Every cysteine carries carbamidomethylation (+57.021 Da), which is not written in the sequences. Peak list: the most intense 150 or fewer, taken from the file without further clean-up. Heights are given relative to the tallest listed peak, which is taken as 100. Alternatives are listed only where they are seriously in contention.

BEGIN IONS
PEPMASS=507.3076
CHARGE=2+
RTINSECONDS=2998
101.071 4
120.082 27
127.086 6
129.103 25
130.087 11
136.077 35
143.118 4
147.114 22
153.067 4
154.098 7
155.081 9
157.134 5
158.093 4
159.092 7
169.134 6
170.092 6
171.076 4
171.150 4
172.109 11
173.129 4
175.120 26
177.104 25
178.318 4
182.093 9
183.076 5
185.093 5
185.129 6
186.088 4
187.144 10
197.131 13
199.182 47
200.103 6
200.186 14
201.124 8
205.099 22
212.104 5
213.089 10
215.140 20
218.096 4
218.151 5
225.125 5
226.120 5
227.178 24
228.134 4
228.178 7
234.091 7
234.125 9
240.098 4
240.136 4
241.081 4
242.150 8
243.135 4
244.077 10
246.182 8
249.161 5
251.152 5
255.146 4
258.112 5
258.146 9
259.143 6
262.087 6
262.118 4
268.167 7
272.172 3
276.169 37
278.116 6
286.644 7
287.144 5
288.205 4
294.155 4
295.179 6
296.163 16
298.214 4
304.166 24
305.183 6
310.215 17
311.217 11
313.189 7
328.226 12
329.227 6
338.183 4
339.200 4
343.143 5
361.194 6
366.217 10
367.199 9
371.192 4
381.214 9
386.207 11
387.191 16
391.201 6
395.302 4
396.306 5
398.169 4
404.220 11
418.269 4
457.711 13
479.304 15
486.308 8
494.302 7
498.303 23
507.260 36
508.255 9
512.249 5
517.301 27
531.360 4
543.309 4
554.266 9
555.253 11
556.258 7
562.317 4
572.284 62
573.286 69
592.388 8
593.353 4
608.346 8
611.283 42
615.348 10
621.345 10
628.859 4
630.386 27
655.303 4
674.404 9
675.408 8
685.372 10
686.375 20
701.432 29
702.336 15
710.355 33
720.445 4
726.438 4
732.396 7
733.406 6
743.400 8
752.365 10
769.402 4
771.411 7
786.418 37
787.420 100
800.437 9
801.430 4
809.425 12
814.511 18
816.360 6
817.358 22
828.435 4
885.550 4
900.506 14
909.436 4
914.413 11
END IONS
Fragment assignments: y1 +K (147.114) | y3 +QE (404.220) | y4 +I (517.301) | y5 +L (630.386) | y6 +A (701.432) | y7 +L (814.511) | y8 +A (885.550) | b2 +QA (200.103) | b3 +L (313.189) | y1-H2O (129.103) | y1-NH3 (130.087) | y2-H2O (258.146) | y3-H2O (386.207) | y3-NH3 (387.191) | b2-H2O (182.093) | b2-NH3 (183.076) | b3-H2O (295.179) | b3-NH3 (296.163) | b4-H2O (366.217) | b4-NH3 (367.199) | b5-H2O (479.304) | b6-H2O (592.388) | b7-H2O (720.445) | a1 (101.071) | a2 (172.109) | precursor-H2O^2+ (498.303) | internal LAL (298.214)
Sequence: QALALIQEK
Reliability: 99%
Elemental formula: C45H80N12O14
Theoretical neutral mass: 1012.5917 Da
Matched intensity: 20%
Residues the ladder does not order: Q7-E8

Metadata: The sample was digested using trypsin. Fragmentation by HCD; spectra measured on Orbitrap Fusion Lumos.